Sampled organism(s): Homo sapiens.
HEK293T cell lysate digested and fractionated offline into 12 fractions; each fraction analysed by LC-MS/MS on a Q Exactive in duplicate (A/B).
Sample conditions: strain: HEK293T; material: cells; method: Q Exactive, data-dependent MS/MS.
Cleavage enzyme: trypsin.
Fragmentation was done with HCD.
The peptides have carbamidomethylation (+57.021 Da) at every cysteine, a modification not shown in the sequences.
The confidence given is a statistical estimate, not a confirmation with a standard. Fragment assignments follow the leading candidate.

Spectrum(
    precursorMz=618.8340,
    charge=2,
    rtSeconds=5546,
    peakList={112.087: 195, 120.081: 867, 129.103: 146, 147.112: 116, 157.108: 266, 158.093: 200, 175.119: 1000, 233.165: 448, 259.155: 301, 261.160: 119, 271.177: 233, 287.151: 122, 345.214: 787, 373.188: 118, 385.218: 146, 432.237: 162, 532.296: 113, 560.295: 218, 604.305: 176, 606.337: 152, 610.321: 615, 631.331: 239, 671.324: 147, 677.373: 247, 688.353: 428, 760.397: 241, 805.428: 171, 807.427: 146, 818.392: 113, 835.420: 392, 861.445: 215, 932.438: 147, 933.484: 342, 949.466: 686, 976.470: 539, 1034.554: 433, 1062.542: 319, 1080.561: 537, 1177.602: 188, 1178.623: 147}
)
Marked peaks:
y1 +R 175.12
y5 606.34
y6 +A 677.37
y7 +Q 805.43
y8 +Q 933.48
y9 +F 1080.56
b3 +RFQ 432.24
b4 +Q 560.30
b5 +A 631.33
b6 +G 688.35
b7 +F 835.42
b8 +N 949.47
b9 +L 1062.54
y1-H2O 157.11
y1-NH3 158.09
y2-NH3 271.18
y3-NH3 385.22
b2-NH3 287.15
b6-NH3 671.32
b7-NH3 818.39
b8-NH3 932.44
a4 532.30
a7 807.43
a9 1034.55
p-NH3++ 610.32
imm R-NH3 112.09
imm F 120.08
Interpretation: RFQQAGFNLR [0.99]
Modifications: none
Bond coverage: 9 of 9
Precursor neutral mass: 1235.653 Da
Stretches of unproven order: none